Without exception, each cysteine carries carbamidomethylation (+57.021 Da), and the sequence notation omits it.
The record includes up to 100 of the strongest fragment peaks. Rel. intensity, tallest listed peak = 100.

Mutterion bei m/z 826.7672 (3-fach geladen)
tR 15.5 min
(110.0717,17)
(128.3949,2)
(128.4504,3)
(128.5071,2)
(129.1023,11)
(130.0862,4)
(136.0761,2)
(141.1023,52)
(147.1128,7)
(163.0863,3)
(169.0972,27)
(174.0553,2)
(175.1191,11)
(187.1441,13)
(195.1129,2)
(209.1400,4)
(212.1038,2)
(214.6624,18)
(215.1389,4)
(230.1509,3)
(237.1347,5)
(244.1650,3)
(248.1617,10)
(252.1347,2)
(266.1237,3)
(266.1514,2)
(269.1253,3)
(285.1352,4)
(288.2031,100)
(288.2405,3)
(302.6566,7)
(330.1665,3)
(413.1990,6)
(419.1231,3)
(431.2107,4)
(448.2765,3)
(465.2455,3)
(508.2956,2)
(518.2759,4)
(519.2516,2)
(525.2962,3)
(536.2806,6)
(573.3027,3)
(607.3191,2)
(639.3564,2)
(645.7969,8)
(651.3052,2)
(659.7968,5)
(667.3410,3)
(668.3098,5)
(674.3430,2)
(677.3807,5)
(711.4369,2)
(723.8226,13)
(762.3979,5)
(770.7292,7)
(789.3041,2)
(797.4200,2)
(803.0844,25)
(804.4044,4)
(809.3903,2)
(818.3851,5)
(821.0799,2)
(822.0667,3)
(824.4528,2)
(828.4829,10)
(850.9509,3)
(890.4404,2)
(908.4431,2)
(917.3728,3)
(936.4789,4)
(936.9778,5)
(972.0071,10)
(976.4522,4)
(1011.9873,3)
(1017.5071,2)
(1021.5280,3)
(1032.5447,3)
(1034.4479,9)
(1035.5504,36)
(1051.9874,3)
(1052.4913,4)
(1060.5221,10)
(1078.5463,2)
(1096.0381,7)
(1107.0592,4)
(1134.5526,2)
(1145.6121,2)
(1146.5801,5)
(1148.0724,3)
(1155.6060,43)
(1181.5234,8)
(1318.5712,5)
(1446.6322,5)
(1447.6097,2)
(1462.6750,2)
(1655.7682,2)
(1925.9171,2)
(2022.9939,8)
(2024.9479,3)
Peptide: APPGNVAGNHTWVGAPPQRPADLR - 0.90
Mods: none; Calculated monoisotopic mass: 2477.2676 Da; Matched intensity: 51%; Bond coverage: 11 of 23; From protein: Glutaredoxin domain-containing protein (LOC100840069, I1IV88); Protein positions: 159-182; Protein's organism: Brachypodium distachyon; Order not shown by the fragments: G8-N9, H10-A15, P16-D22
Interpreted peaks:
110.0717: Imm-H
141.1023: a2
169.0972: b2
175.1191: y1
195.1129: internal PP
252.1347: internal PPG
266.1514: b3
269.1253: internal PGN
288.2031: y2
465.2455: internal PPGNV
518.2759: b6-H2O
519.2516: b6-NH3
525.2962: y9++
536.2806: b6
607.3191: b7
770.7292: y22+++
803.0844: y23+++
821.0799: prec-NH3+++
850.9509: y15++
936.4789: y17++
936.9778: y17++ isotope
972.0071: y18++
1021.5280: y19++
1032.5447: y9-NH3
1078.5463: y20++
1096.0381: b22++
1107.0592: y21++
1146.5801: y22-H2O++
1155.6060: y22++
Likely also present: TLDTVHHDDFHQPNFGTASITK, 3+, precursor 827.74. Ions: y1 147.1128, b2 215.1389, y2 248.1617, b3 330.1665, b4 431.2107, y4 448.2765, b6 667.3410, y7 677.3807, b7 804.4044, y8 824.4528, b9 1034.4479, y10 1035.5504, b10 1181.5234, b11 1318.5712, b12 1446.6322

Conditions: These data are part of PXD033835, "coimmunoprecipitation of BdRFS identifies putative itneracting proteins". In terms of species, the sample is from Brachypodium distachyon. Sample details: material: leaf; health: healthy; extract: co-immunoprecipitation eluate, in-gel trypsin digest. Proteins were proteolysed with trypsin. Setup: Q Exactive HF, HCD.